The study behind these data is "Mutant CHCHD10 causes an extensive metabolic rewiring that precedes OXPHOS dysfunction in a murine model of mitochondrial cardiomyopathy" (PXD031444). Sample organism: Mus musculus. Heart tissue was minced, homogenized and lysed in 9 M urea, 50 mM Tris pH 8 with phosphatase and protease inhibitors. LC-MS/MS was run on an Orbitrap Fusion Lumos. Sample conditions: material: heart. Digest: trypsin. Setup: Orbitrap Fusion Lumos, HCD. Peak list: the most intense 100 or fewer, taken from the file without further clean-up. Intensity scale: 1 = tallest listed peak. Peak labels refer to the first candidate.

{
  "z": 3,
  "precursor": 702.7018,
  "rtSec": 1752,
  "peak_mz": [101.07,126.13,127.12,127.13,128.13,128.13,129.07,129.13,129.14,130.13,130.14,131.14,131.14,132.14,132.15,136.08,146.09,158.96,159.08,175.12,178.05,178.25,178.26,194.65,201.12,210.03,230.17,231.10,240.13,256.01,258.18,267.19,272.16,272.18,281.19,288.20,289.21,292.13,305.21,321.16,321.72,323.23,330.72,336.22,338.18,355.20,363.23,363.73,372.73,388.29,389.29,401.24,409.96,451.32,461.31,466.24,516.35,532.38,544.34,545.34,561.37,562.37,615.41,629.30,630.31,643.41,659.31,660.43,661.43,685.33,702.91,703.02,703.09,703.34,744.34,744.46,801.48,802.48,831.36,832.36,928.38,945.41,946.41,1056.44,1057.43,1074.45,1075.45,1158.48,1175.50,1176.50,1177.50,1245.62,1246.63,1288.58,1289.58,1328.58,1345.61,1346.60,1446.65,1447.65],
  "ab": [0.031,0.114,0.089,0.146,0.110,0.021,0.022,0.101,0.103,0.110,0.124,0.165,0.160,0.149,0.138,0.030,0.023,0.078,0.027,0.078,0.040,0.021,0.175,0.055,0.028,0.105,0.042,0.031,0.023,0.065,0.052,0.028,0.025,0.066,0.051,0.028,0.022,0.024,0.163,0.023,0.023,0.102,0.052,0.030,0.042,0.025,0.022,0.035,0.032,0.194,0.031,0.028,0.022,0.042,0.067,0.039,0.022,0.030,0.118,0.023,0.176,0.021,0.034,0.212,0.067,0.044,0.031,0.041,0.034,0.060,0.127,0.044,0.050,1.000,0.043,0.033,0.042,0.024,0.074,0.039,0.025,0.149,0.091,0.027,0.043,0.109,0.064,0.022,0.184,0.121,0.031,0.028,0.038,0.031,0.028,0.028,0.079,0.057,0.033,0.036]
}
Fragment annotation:
175.12: y1 +R
338.18: y2 +Y
466.24: y3 +Q
629.30: y4 +Y
744.34: y5 +D
831.36: y6 +S
945.41: y7 +N
1074.45: y8 +E
1175.50: y9 +T
1288.58: y10 +L
1345.61: y11 +G
1446.65: y12 +T
561.37: b2 +QK(tmtpro)
281.19: b2++
660.43: b3 +V
330.72: b3++
321.16: y2-NH3
928.38: y7-NH3
1056.44: y8-H2O
1057.43: y8-NH3
1328.58: y11-NH3
544.34: b2-NH3
272.18: b2-H2O++
643.41: b3-NH3
321.72: b3-H2O++
744.46: b4-NH3
372.73: b4-NH3++
801.48: b5-NH3
401.24: b5-NH3++
101.07: a1
159.08: int TG
201.12: int VT
231.10: int TE
272.16: int TGL
292.13: int YQ
532.38: int K(tmtpro)V
136.08: immonium Y
305.21: cleaved tag
126.13: tag reporter
127.12: tag reporter
127.13: tag reporter
128.13: tag reporter
128.13: tag reporter
129.13: tag reporter
129.14: tag reporter
130.13: tag reporter
130.14: tag reporter
131.14: tag reporter
131.14: tag reporter
132.14: tag reporter
132.15: tag reporter
545.34: b2-NH3 13C
562.37: b2 13C
630.31: y4 13C
802.48: b5-NH3 13C
832.36: y6 13C
946.41: y7 13C
1075.45: y8 13C
1176.50: y9 13C
1177.50: y9 13C2
1289.58: y10 13C
1346.60: y11 13C
1447.65: y12 13C
Proposed sequence: QK(tmtpro)VTGLTENSDYQYR
Assignment confidence: almost certain
Monoisotopic mass: 2105.0714 Da | Precursor mass error: +5.8 ppm | Intensity explained: 61% | Cleavages seen: 13 of 14 | Protein match: Titin (Ttn, A2ASS6) | Position in protein: 28914-28928 | Organism: Mus musculus | Residues the ladder does not order: Q1-K2